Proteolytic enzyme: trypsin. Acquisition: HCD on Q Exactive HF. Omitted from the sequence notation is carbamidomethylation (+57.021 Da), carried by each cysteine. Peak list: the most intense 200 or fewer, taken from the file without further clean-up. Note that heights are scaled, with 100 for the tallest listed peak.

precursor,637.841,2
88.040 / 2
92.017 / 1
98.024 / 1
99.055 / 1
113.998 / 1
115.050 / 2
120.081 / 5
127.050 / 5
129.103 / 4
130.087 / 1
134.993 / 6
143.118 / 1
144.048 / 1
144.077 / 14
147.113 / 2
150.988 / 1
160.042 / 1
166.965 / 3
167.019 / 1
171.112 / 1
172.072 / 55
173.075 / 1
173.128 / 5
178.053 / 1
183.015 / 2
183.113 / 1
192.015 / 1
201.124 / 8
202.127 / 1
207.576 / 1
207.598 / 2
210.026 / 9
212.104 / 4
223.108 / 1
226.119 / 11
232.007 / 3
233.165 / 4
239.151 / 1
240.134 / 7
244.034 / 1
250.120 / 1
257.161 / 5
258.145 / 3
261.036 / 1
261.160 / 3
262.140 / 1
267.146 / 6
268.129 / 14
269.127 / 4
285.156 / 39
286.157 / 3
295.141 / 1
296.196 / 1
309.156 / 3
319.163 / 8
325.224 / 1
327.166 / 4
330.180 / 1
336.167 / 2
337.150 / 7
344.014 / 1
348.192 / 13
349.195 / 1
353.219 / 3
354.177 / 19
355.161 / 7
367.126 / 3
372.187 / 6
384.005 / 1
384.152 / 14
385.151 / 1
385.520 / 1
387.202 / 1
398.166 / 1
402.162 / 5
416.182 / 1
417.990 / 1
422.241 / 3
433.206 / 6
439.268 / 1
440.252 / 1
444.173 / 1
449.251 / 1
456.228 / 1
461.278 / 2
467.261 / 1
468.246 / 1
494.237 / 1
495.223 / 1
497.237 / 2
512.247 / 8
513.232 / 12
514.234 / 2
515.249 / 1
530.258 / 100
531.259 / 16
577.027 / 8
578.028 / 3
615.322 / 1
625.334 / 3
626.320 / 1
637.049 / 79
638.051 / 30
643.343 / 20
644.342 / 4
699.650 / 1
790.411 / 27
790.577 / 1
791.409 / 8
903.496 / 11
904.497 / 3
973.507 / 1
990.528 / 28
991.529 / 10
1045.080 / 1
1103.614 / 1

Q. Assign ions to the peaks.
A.
88.04	imm. D
120.08	imm. F
129.10	y1-H2O
130.09	y1-NH3
143.12	GL-CO internal
144.08	a2
147.11	y1
171.11	GL internal
172.07	b2
173.08	b2 isotope
173.13	LS-CO internal
183.11	LS-H2O internal
201.12	LS internal
202.13	LS internal isotope
212.10	PN internal
233.17	IF-CO internal
240.13	GLS-H2O internal
257.16	a3
258.15	GLS internal
261.16	IF internal
262.14	y2
267.15	b3-H2O
268.13	b3-NH3
269.13	PNG internal
285.16	b3
286.16	b3 isotope
319.16	y3
330.18	SIF-H2O internal
348.19	SIF internal
349.20	SIF internal isotope
354.18	b4-H2O
355.16	b4-NH3
372.19	b4
384.15	PNGD internal
416.18	y4-NH3
433.21	y4
461.28	LSIF internal
467.26	b5-H2O
468.25	b5-NH3
512.25	y5-H2O
513.23	y5-NH3
514.23	y5-NH3 isotope
530.26	y5
531.26	y5 isotope
625.33	y6-H2O
626.32	y6-NH3
643.34	y6
644.34	y6 isotope
790.41	y7
791.41	y7 isotope
903.50	y8
904.50	y8 isotope
973.51	y9-NH3
990.53	y9
991.53	y9 isotope
1103.61	y10

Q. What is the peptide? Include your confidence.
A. NGLSIFLPNGDK (very strong, 99%)

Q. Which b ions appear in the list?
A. b2, b3 and b4.